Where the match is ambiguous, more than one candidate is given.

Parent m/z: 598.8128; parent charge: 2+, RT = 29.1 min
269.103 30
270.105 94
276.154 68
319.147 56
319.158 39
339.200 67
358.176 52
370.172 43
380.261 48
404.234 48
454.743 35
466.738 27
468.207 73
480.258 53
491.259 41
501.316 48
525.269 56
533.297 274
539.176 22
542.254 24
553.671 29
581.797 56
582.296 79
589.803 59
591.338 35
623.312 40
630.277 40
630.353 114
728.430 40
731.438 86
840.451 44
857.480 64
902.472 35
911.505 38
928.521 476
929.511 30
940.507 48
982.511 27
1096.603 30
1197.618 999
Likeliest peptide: MHAQVENVLR
Conf.: 0.99
Could also be: none found
Modified residues: none | Formula: C50H85N17O15S | Explained intensity: 34% | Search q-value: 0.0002 | Precursor neutral mass: 1195.611 Da
Peaks accounted for:
- y4, 501.32
- y5, 630.35
- y7, 857.48
- y8, 928.52
- y9^2, 533.30
- b2, 269.10
- b4, 468.21
- y7-17, 840.45
- y8-17, 911.51
- prec-18^2, 589.80

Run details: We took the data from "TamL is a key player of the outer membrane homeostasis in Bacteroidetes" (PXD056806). The sample was sourced from Flavobacterium johnsoniae. Experimental condition: medium: CYE medium. Protease for the digest: trypsin. For these measurements the instrument was timsTOF Pro.